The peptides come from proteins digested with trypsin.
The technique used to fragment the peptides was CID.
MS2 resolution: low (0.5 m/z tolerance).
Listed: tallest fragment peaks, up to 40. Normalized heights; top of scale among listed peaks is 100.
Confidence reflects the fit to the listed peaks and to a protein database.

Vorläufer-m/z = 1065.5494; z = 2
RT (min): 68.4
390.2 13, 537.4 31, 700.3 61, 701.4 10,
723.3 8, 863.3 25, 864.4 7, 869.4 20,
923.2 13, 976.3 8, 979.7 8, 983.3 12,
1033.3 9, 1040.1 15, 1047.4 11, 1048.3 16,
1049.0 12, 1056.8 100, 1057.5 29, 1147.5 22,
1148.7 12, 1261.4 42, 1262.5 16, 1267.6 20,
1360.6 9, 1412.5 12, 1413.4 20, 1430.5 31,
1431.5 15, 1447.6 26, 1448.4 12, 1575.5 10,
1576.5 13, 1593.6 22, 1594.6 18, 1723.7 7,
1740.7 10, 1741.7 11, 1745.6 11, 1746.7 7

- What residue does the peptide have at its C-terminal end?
  Lysine (K).

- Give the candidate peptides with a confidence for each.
  TALVGLQSVNGNLYYFNEK (prob. 99%)

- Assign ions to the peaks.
  390.2 is y3, 537.4 is y4 or b6-H2O, 700.3 is y5, 701.4 is y5 13C, 863.3 is y6, 864.4 is y6 13C, 869.4 is b9, 923.2 is y16(2+), 976.3 is y7, 979.7 is y17(2+), 983.3 is b10, 1056.8 is prec-H2O(2+), 1147.5 is y9, 1148.7 is y9 13C, 1261.4 is y10, 1262.5 is y10 13C, 1267.6 is b13, 1360.6 is y11, 1412.5 is b14-H2O, 1430.5 is b14, 1431.5 is b14 13C, 1447.6 is y12, 1448.4 is y12 13C, 1575.5 is y13, 1593.6 is b15, 1594.6 is b15 13C, 1723.7 is b16-NH3, 1740.7 is b16, 1741.7 is b16 13C, 1745.6 is y15, 1746.7 is y15 13C

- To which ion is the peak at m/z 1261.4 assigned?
  Identity of m/z 1261.4: y10 - the last 10 residues (NGNLYYFNEK), charge 1+.

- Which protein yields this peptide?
  Lyzozyme M1 (1,4-beta-N-acetylmuramidase), GH25 family (SAMN02745229_03251, A0A1M6BYF4, Butyrivibrio fibrisolvens), residues 415 to 433.